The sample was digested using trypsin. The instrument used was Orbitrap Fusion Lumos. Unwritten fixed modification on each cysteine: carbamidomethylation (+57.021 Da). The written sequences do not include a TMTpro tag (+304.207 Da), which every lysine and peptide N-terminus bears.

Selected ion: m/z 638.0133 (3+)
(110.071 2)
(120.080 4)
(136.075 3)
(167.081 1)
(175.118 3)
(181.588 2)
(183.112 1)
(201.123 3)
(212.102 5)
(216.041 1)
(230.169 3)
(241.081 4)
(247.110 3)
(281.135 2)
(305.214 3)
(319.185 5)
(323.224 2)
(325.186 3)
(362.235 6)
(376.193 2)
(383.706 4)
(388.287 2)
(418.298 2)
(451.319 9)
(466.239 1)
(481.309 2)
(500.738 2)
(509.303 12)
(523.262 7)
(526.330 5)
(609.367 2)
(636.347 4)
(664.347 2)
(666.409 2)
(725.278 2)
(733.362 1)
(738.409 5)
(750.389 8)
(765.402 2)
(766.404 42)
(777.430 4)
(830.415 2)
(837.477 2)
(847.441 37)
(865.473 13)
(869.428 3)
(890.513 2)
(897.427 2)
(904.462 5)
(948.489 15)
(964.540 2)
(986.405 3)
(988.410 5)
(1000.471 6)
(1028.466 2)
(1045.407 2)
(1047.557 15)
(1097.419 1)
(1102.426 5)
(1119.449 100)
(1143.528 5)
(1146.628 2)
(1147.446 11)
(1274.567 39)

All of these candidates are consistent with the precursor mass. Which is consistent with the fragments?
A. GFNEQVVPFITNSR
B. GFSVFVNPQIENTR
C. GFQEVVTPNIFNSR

C, sequence GFQEVVTPNIFNSR. Count of matched b and y ions: 4 for A, 3 for B and 14 for C.

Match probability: 0.99
Marked peaks:
175.118	y1
376.193	y3
523.262	y4
636.347	y5
750.389	y6
847.441	y7
948.489	y8
1047.557	y9
1146.628	y10
362.235	b1
509.303	b2
766.404	b4
865.473	b5
964.540	b6
733.362	y6-17
830.415	y7-17
466.239	y8-17(2+)
481.309	a2
609.367	a3
738.409	a4
837.477	a5
325.186	internal PNI
120.080	Imm-F
305.214	intact tag